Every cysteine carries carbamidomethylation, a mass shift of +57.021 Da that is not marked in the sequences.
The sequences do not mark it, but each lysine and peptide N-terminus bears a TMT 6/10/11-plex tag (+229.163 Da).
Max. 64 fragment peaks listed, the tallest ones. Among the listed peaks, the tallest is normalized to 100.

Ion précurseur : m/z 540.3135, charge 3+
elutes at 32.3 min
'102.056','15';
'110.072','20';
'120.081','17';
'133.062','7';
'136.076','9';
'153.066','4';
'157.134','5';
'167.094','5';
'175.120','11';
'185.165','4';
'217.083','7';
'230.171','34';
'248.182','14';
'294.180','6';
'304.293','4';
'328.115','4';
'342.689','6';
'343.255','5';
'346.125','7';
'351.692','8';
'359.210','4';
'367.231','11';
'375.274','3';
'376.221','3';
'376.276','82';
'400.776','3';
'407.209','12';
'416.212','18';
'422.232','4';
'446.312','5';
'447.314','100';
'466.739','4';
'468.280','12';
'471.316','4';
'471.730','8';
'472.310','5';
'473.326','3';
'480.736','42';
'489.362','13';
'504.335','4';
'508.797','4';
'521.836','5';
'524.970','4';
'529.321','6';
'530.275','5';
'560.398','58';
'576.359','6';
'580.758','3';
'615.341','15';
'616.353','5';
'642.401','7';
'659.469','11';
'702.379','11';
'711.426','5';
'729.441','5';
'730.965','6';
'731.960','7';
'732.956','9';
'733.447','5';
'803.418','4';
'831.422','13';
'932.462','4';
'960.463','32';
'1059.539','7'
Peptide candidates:
- HTFSEEVLAK, probability 99%
Mods: only the fixed ones
Calculated monoisotopic mass: 1617.9132 Da
Precursor error: +3.4 ppm
Share of listed intensity explained: 72%
Bond coverage: 9 of 9
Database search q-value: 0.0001
From protein: Pentatricopeptide repeat-containing protein 2, mitochondrial (Ptcd2, A0A8I5ZPV5)
Organism: Rattus norvegicus
Residues whose order the peaks leave open: none
Fragment matches: 376.276 -> y(1), 447.314 -> y(2), 560.398 -> y(3), 659.469 -> y(4), 367.231 -> b(1), 468.280 -> b(2), 615.341 -> b(3), 702.379 -> b(4), 351.692 -> b(4)(2+), 831.422 -> b(5), 416.212 -> b(5)(2+), 960.463 -> b(6), 480.736 -> b(6)(2+), 1059.539 -> b(7), 530.275 -> b(7)(2+), 342.689 -> b(4)-H2O(2+), 407.209 -> b(5)-H2O(2+), 471.730 -> b(6)-H2O(2+), 217.083 -> internal SE, 328.115 -> internal SEE-H2O, 346.125 -> internal SEE, 102.056 -> imm E, 110.072 -> imm H, 120.081 -> imm F, 230.171 -> whole tag

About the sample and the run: Organism: Rattus norvegicus. Sample conditions: material: adenohypophysis; multiplexed conditions: negative control and GnRH (gonadorelin) treated. Enzymatic digestion was performed using trypsin. Fragmentation: HCD; instrument: Q Exactive HF.